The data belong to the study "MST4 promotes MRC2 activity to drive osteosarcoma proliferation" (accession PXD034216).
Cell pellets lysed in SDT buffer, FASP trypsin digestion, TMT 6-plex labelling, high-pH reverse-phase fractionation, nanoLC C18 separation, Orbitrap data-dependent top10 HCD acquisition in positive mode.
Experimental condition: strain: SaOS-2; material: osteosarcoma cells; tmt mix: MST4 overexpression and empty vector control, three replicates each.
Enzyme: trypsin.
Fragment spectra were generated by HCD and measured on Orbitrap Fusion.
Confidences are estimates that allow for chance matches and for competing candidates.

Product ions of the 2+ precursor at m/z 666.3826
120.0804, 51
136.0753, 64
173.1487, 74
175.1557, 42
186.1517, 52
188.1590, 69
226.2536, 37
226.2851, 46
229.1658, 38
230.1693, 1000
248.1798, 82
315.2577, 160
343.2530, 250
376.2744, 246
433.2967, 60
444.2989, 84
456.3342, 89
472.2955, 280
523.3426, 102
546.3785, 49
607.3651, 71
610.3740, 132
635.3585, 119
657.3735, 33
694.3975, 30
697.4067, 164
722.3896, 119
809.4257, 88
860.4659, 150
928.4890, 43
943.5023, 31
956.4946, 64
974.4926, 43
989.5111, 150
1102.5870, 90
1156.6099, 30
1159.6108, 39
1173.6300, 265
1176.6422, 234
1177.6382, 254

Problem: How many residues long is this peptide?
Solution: 7 residues long.

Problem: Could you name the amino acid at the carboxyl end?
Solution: Lysine, i.e. K.

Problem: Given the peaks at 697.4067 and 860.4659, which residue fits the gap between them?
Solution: The observed gap, 163.0592, agrees with the residue mass of tyrosine (Y), 163.0633.

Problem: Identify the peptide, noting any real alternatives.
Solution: (tmt)-LEYSSFK(tmt) [0.99]

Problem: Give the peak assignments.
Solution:
intact tag 230.1693
b2 472.2955
b1 343.2530
y1 376.2744
y4 697.4067
a1 315.2577
y5 860.4659
y6 989.5111
y3 610.3740
b4 722.3896
b3 635.3585
y2 523.3426
b5 809.4257
a2 444.2989
a3 607.3651
b6 956.4946
immonium Y 136.0753
immonium F 120.0804
a6 928.4890
p-H2O²⁺ 657.3735
a4 694.3975

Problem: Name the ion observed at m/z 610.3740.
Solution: The peak at m/z 610.3740 belongs to y3, i.e. the last 3 residues (SFK), charge 1+.